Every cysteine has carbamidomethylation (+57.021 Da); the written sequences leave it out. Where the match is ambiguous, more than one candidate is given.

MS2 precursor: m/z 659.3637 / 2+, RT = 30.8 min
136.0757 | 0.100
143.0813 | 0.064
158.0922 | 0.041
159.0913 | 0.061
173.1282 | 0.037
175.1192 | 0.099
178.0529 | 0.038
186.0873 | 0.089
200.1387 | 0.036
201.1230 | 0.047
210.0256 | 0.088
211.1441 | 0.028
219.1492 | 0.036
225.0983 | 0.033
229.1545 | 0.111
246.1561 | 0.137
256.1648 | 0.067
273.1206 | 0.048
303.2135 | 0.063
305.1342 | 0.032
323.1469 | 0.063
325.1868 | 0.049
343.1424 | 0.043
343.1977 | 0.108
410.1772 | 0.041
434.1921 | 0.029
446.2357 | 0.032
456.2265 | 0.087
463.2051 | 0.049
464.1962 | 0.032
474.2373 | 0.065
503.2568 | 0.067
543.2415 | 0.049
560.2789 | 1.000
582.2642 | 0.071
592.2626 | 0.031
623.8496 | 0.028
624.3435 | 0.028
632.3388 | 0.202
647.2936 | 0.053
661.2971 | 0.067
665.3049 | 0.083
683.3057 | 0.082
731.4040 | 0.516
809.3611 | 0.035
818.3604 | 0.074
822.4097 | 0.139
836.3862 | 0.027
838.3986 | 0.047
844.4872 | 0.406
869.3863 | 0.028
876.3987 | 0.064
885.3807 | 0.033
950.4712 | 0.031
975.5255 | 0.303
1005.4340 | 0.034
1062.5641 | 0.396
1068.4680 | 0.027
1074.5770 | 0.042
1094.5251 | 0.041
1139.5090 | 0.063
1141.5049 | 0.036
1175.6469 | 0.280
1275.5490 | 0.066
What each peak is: y6 (731.4040) | y7 (844.4872) | y9 (1062.5641) | y8 (975.5255) | y10 (1175.6469) | y5 (632.3388) | b4 (343.1977) | y1 (175.1192) | b5-H2O (456.2265) | b3 (256.1648) | b5 (474.2373) | b2 (143.0813) | y2 (303.2135) | b4-H2O (325.1868) | LS internal (201.1230) | y1-NH3 (158.0922) | LS-CO internal (173.1282) | y11^2 (623.8496)
Peptide: AALSMIVEAEKR (prob. 0.99)
Monoisotopic mass: 1316.7122 Da; Explained intensity: 45%; Cleavages seen: 9 of 11; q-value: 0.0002; Residues whose order the peaks leave open: E8-E10

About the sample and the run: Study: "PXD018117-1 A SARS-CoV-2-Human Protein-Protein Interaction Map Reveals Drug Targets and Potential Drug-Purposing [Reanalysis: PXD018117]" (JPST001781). Affinity-purification mass spectrometry was used to map physical interactions between 26 SARS-CoV-2 proteins, used as baits, and human host proteins in cultured human cells, to find druggable host factors. The protease used was trypsin. The mass spectrometer was Q Exactive Plus.